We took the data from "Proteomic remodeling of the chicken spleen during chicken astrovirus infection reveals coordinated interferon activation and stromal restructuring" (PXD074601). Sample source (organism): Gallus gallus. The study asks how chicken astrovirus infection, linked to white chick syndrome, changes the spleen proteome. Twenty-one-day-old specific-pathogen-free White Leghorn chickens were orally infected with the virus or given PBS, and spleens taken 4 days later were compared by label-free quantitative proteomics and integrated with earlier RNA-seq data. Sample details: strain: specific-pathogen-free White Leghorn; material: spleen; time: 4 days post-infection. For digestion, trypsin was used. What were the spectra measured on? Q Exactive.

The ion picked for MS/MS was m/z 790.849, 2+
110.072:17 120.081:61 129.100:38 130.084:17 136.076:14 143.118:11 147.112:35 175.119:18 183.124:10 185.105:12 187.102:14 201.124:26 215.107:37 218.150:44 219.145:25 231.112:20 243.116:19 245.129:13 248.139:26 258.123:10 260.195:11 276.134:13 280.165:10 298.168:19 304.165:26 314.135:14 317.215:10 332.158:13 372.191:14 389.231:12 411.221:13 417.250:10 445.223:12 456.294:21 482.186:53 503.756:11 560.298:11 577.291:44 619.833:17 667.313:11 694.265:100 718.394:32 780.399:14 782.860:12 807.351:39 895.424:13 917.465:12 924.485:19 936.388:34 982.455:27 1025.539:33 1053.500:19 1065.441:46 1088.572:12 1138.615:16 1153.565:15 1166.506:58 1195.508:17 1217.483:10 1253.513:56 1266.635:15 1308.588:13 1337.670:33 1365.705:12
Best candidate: VDISTEELPDGTC(+45.99)R
Confidence: firm
Modified residues: methylthio (MMTS) blocking on C13
Formula: C63H105N17O26S2
Calculated monoisotopic mass: 1579.6858 Da
Bonds covered: 7 of 13
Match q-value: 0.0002
From protein: Filamin (Q90WF1)
Location: 2039-2052
Taxon: Gallus gallus
Stretches of unproven order: V1-I3, S4-T5, P9-D10, G11-C13
Fragment ions: 175.12 -> y1; 482.19 -> y4; 694.27 -> y6; 807.35 -> y7; 936.39 -> y8; 1065.44 -> y9; 1253.51 -> y11